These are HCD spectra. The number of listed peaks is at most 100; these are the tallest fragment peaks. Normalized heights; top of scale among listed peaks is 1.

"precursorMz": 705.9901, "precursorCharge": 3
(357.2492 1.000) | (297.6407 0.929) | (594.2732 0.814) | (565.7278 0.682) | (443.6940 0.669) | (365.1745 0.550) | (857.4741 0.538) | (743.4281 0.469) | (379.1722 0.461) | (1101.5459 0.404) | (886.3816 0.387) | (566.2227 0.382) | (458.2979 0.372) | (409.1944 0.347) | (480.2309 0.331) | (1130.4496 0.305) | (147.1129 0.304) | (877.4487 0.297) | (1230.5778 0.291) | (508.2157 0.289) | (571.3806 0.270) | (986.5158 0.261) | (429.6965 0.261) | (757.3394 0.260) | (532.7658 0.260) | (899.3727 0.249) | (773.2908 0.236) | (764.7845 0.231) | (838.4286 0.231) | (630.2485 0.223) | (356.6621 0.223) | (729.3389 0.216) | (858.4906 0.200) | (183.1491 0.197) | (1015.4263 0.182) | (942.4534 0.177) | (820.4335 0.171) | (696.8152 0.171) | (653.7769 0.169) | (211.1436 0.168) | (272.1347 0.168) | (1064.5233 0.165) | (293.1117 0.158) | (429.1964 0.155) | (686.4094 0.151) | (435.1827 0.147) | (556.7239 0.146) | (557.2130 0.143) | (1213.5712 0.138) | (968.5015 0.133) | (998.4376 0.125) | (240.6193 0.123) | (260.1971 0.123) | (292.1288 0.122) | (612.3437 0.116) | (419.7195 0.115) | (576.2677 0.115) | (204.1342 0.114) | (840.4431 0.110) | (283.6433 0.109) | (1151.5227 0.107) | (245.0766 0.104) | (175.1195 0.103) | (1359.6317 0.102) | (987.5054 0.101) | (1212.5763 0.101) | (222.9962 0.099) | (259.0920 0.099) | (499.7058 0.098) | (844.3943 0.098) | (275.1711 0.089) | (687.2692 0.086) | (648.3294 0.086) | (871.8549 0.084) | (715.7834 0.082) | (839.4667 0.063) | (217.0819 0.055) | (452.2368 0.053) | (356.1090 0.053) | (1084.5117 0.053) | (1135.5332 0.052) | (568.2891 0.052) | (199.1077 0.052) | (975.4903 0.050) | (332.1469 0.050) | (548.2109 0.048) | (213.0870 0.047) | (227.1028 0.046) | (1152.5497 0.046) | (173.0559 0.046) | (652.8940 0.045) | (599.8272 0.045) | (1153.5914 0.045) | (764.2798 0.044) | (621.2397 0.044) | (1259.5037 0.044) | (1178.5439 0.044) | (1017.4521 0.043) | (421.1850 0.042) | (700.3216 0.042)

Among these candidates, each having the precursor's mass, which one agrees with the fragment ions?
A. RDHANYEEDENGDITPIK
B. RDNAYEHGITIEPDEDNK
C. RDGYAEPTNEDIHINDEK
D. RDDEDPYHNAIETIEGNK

RDHANYEEDENGDITPIK, option A.

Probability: 99%
Identified fragments: y1 at 147.11; internal GD at 173.06; internal PI-CO at 183.15; internal TP at 199.11; internal PI at 211.14; internal ED-CO at 217.08; b4++ at 240.62; internal ED at 245.08; internal EE at 259.09; y2 at 260.20; b2 at 272.13; internal YE at 293.11; b5++ at 297.64; y3 at 357.25; b6++ at 379.17; b3 at 409.19; b7-NH3++ at 435.18; b7++ at 443.69; a4 at 452.24; y4 at 458.30; b4 at 480.23; b8-NH3++ at 499.71; b8++ at 508.22; b9-H2O++ at 556.72; b9-NH3++ at 557.21; b9++ at 565.73; y5 at 571.38; b5-H2O at 576.27; b5 at 594.27; b10-H2O++ at 621.24; b10++ at 630.25; y6 at 686.41; b11++ at 687.27; precursor-NH3+++ at 700.32; b12++ at 715.78; a6 at 729.34; y7 at 743.43; b6 at 757.34; b13-NH3++ at 764.78; b13++ at 773.29; y8-H2O at 839.47; y8-NH3 at 840.44; y8 at 857.47; b15-NH3++ at 871.85; b7 at 886.38; y9-H2O at 968.50; y9 at 986.52; b8 at 1015.43; y10-NH3 at 1084.51; y10 at 1101.55; b9 at 1130.45; y11-H2O at 1212.58; y11-H2O iso1 at 1213.57; y11 at 1230.58; b10 at 1259.50; y12 at 1359.63